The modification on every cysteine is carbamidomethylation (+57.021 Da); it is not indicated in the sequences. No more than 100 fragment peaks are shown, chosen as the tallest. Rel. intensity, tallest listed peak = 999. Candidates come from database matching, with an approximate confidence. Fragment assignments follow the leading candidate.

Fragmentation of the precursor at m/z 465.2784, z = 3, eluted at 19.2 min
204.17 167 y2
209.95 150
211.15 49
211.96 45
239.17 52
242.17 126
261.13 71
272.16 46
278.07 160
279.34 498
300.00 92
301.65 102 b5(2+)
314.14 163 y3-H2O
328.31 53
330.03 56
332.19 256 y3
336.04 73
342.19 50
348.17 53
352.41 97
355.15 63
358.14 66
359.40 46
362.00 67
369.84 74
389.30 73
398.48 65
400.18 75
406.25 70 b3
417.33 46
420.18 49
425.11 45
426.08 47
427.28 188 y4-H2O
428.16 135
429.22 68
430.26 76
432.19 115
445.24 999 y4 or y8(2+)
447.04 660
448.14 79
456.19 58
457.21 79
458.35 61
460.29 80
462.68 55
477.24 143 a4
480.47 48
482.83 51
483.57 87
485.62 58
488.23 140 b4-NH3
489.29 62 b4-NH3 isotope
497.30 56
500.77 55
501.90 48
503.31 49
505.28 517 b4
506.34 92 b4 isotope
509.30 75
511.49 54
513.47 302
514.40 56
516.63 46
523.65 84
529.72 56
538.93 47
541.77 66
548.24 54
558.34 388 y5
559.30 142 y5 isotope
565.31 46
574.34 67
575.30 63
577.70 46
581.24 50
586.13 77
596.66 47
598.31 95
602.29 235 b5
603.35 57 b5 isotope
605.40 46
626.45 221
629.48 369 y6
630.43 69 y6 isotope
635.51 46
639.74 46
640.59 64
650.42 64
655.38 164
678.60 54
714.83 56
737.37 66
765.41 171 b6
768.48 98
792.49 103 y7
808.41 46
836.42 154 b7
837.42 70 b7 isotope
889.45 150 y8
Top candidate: KYNVPYAIIKGK
Chance of being right: 0.99
Elemental formula: C67H108N16O16 | Theoretical neutral mass: 1392.8129 Da | Precursor mass error: +0.3 ppm | Backbone bonds with an ion: 7 of 11 | Protein's organism: Caenorhabditis elegans | Precursor neutral mass: 1392.813 Da | Residues the ladder does not order: K1-N3, G11-K12

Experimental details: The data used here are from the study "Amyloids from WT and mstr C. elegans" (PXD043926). In terms of species, the sample is from Caenorhabditis elegans. Proteins were digested with trypsin. Fragmentation was carried out by HCD, with Orbitrap Fusion Lumos as the instrument. Fragment tolerance: 0.5 m/z.